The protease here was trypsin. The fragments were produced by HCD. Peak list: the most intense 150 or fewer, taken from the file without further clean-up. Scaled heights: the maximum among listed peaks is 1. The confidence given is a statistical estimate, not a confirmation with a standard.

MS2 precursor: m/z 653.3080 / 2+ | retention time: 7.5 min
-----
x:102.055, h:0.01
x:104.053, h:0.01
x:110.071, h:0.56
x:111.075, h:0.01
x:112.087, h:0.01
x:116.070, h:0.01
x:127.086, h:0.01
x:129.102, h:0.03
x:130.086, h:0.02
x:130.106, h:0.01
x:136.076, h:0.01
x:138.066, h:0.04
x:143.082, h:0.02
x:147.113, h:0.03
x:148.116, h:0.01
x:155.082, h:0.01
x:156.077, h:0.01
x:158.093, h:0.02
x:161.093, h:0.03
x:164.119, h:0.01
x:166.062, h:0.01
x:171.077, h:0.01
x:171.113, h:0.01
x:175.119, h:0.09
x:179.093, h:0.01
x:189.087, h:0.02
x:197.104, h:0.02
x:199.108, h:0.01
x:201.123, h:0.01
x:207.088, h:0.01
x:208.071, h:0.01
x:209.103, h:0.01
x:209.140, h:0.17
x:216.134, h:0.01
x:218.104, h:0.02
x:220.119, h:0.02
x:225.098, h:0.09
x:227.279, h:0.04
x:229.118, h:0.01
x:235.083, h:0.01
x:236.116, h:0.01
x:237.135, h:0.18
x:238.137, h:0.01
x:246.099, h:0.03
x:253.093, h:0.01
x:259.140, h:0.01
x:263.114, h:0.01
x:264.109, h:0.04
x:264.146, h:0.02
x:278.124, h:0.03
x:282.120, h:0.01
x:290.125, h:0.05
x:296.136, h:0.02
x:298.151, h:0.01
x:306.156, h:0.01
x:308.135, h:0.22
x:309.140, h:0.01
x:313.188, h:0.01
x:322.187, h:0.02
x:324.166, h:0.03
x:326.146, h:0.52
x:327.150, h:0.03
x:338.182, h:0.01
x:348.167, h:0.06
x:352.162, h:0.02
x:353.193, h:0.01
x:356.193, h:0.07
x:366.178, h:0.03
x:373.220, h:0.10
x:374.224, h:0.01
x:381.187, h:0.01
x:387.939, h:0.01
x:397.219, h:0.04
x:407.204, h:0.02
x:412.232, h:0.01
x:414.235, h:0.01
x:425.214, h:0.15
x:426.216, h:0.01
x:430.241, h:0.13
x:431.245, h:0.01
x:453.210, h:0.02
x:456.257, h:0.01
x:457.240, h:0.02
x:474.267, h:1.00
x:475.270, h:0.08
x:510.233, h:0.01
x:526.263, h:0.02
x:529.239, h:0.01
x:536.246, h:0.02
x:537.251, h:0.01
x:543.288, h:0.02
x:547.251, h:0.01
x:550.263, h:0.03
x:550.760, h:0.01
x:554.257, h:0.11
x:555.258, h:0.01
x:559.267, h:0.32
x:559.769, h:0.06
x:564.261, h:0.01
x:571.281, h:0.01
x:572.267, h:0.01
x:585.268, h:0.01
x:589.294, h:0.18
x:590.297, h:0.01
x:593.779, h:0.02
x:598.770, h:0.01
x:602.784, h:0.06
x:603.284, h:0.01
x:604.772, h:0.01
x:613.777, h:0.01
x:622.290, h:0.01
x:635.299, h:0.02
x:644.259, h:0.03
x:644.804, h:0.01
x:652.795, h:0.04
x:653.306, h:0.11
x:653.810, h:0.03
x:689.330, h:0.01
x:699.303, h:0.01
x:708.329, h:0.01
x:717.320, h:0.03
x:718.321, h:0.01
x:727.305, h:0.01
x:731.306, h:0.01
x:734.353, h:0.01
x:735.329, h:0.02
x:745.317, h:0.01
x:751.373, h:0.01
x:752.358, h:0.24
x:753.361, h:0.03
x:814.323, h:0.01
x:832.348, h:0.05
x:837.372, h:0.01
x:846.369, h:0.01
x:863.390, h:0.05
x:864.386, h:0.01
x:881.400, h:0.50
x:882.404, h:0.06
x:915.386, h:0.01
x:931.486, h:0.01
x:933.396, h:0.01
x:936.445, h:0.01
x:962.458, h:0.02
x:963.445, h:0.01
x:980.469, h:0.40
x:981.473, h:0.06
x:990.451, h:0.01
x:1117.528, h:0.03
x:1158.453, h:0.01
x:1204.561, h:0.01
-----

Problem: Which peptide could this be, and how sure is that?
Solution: TSHVEYDTPTR [99%]

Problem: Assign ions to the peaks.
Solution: 102.055: E immonium | 110.071: H immonium | 111.075: H immonium M+1 | 112.087: R-NH3 immonium | 136.076: Y immonium | 158.093: y1-NH3 | 161.093: a2 | 171.077: b2-H2O | 171.113: TP-CO internal | 175.119: y1 | 189.087: b2 | 197.104: SH-CO internal | 199.108: TP internal | 201.123: VE-CO internal | 207.088: SH-H2O internal | 209.140: HV-CO internal | 225.098: SH internal | 229.118: VE internal | 237.135: HV internal | 238.137: HV internal M+1 | 259.140: y2-NH3 | 298.151: a3 | 306.156: SHV-H2O internal | 308.135: b3-H2O | 309.140: b3-H2O M+1 | 324.166: SHV internal | 326.146: b3 | 327.150: b3 M+1 | 348.167: HVE-H2O internal | 356.193: y3-NH3 | 366.178: HVE internal | 373.220: y3 | 374.224: y3 M+1 | 397.219: a4 | 407.204: b4-H2O | 425.214: b4 | 426.216: b4 M+1 | 453.210: SHVE internal | 456.257: y4-H2O | 457.240: y4-NH3 | 474.267: y4 | 475.270: y4 M+1 | 526.263: a5 | 529.239: HVEY internal | 536.246: b5-H2O | 537.251: b5-H2O M+1 | 550.263: y9-H2O++ | 550.760: y9-H2O++ M+1 | 554.257: b5 | 555.258: b5 M+1 | 559.267: y9++ | 559.769: y9++ M+1 | 571.281: y5-H2O | 572.267: y5-NH3 | 589.294: y5 | 590.297: y5 M+1 | 593.779: y10-H2O++ | 602.784: y10++ | 603.284: y10++ M+1 | 653.306: precursor++ | 653.810: precursor++ M+1 | 689.330: a6 | 717.320: b6 | 718.321: b6 M+1 | 734.353: y6-H2O | 735.329: y6-NH3 | 752.358: y6 | 753.361: y6 M+1 | 832.348: b7 | 863.390: y7-H2O | 864.386: y7-H2O M+1 | 881.400: y7 | 882.404: y7 M+1 | 915.386: b8-H2O | 933.396: b8 | 962.458: y8-H2O | 963.445: y8-NH3 | 980.469: y8 | 981.473: y8 M+1 | 1117.528: y9 | 1204.561: y10